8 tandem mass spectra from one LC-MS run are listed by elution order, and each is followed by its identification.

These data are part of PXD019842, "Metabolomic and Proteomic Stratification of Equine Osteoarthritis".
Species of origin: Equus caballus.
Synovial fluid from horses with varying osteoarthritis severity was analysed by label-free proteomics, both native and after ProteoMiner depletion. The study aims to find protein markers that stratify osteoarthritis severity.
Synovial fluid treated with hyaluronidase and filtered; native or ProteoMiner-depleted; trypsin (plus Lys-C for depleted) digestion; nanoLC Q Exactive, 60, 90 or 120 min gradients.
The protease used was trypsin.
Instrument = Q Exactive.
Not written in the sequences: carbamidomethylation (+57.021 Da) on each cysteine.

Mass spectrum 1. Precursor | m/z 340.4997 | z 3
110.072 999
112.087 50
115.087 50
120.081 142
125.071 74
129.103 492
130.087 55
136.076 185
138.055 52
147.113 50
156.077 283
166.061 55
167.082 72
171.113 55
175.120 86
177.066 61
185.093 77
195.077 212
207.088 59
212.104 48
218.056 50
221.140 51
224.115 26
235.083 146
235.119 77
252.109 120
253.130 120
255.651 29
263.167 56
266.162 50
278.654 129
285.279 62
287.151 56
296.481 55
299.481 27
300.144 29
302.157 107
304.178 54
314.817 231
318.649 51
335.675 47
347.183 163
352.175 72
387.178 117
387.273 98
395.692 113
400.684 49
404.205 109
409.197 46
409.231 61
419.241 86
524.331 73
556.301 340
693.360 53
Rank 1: DPNHFRPH - 0.99
Assignments: 156.077 y1 | 253.130 y2 | 409.231 y3 | 556.301 y4 | 278.654 y4(2+) | 693.360 y5 | 347.183 y5(2+) | 404.205 y6(2+) | 302.157 y7(3+) | 235.119 y2-H2O | 395.692 y6-NH3(2+) | 195.077 b2-H2O | 185.093 a2 | 212.104 int(PN) | 224.115 int(NH-CO) | 252.109 int(NH) | 304.178 int(FR) | 110.072 imm H | 112.087 imm R-NH3 | 120.081 imm F

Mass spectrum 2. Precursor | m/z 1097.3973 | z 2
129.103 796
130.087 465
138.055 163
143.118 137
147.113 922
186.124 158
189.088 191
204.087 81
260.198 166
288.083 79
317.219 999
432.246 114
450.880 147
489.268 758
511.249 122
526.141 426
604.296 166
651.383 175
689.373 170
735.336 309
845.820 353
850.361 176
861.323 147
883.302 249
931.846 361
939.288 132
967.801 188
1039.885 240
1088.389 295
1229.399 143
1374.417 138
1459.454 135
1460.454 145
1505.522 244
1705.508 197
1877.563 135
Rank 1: DTDGDGKGDACDDDMDGDGIK and a sodium ion in place of a proton (+21.982 Da), position not fixed by the fragments - 0.90
Assignments: 147.113 y1 | 260.198 y2 | 317.219 y3 | 432.246 y4 | 489.268 y5 | 604.296 y6 | 735.336 y7 | 850.361 y8 | 1505.522 y14 | 845.820 y16(2+) | 931.846 y18(2+) | 1039.885 y20(2+) | 883.302 b9 | 1229.399 b12 | 1459.454 b14 | 1877.563 b18 | 939.288 b18(2+) | 967.801 b19(2+) | 129.103 y1-H2O | 130.087 y1-NH3 | 189.088 a2 | 1088.389 precursor-H2O(2+) | 186.124 int(GK) | 288.083 int(DGD) | 1460.454 b14 iso1

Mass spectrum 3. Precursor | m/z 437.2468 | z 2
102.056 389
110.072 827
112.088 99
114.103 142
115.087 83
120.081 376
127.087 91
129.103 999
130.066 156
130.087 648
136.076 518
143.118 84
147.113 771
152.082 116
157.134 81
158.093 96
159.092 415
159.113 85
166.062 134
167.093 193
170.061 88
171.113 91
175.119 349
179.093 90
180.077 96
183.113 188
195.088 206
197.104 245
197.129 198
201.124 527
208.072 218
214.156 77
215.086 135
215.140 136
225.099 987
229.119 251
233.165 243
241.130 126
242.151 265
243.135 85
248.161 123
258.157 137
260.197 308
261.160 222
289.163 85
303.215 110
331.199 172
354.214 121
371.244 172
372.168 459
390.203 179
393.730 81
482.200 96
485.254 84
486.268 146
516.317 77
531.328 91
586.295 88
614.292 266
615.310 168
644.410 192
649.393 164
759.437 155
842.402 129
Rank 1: SHFIELK - 0.98
Assignments: 147.113 y1 | 260.197 y2 | 649.393 y5 | 393.730 y6(2+) | 225.099 b2 | 372.168 b3 | 485.254 b4 | 614.292 b5 | 129.103 y1-H2O | 130.087 y1-NH3 | 197.104 a2 | 586.295 a5 | 390.203 int(FIE) | 102.056 imm E | 110.072 imm H | 120.081 imm F

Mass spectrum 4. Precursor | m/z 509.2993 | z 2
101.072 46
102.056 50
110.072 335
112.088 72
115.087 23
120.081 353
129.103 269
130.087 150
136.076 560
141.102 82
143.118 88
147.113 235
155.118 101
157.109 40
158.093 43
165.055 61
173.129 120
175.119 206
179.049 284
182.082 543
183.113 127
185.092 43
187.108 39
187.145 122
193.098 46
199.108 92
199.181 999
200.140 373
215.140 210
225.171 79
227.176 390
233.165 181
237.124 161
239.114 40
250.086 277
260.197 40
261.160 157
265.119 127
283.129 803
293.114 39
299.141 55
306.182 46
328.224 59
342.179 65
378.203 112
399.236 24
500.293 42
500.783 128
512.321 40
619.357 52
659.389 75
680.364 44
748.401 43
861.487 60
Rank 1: RIEIFPSR - 0.90
Assignments: 175.119 y1 | 619.357 y5 | 748.401 y6 | 861.487 y7 | 399.236 b3 | 512.321 b4 | 659.389 b5 | 157.109 y1-H2O | 158.093 y1-NH3 | 342.179 y3-NH3 | 500.293 precursor-H2O(2+) | 500.783 precursor-NH3(2+) | 102.056 imm E | 112.088 imm R-NH3 | 120.081 imm F

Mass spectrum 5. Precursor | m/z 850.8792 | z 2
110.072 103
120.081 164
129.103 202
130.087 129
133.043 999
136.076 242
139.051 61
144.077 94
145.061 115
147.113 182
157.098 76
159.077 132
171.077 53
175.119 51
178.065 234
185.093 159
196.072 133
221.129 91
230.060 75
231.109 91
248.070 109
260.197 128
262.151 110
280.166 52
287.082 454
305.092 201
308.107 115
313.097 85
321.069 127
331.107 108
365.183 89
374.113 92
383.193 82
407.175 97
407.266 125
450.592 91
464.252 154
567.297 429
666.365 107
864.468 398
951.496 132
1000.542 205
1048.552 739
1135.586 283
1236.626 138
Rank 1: GSCCTSPSPTVCFLK - 0.99
Assignments: 147.113 y1 | 260.197 y2 | 407.266 y3 | 567.297 y4 | 666.365 y5 | 864.468 y7 | 951.496 y8 | 1048.552 y9 | 1135.586 y10 | 1236.626 y11 | 145.061 b2 | 305.092 b3 | 129.103 y1-H2O | 130.087 y1-NH3 | 287.082 b3-H2O | 157.098 int(SP-CO) | 185.093 int(SP) | 230.060 int(SC-H2O) | 248.070 int(SC) | 308.107 int(CF) | 321.069 int(CC) | 383.193 int(PSPT) | 407.175 int(VCF) | 120.081 imm F | 133.043 imm C(cam)

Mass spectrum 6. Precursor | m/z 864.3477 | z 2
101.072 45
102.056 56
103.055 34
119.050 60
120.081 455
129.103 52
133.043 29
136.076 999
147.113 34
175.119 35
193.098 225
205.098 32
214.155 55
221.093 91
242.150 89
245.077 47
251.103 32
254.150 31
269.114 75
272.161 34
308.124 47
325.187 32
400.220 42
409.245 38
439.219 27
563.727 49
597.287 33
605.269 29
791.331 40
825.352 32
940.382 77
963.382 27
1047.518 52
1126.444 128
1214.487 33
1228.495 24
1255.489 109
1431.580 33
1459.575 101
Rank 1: YGDFRADDADEFGYS - 0.90
Assignments: 269.114 y2 | 221.093 b2 | 825.352 b7 | 940.382 b8 | 1126.444 b10 | 563.727 b10(2+) | 1255.489 b11 | 1459.575 b13 | 251.103 y2-H2O | 193.098 a2 | 308.124 a3 | 1431.580 a13 | 205.098 int(FG) | 245.077 int(DE) | 102.056 imm E | 120.081 imm F | 136.076 imm Y

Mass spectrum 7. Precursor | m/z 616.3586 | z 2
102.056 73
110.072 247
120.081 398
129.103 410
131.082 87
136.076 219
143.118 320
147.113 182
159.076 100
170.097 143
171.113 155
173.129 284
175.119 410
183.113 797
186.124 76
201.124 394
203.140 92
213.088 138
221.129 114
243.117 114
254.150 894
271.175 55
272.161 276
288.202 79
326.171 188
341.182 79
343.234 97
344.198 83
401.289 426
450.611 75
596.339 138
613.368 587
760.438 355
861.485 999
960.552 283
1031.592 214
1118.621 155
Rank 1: LSAVTFPDIIR - 0.99
Assignments: 175.119 y1 | 288.202 y2 | 401.289 y3 | 613.368 y5 | 760.438 y6 | 861.485 y7 | 960.552 y8 | 1031.592 y9 | 1118.621 y10 | 201.124 b2 | 272.161 b3 | 271.175 y2-NH3 | 596.339 y5-NH3 | 183.113 b2-H2O | 254.150 b3-H2O | 173.129 a2 | 131.082 int(SA-CO) | 143.118 int(AV-CO) | 159.076 int(SA) | 171.113 int(AV) | 213.088 int(PD) | 326.171 int(PDI) | 120.081 imm F

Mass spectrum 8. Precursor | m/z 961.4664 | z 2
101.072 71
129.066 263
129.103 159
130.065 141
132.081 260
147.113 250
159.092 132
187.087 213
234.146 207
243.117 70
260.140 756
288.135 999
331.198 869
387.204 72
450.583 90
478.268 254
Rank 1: TWVQDQLDDETLFPSK - 0.90
Assignments: 147.113 y1 | 234.146 y2 | 331.198 y3 | 478.268 y4 | 288.135 b2 | 387.204 b3 | 129.103 y1-H2O | 260.140 a2 | 101.072 imm Q | 159.092 imm W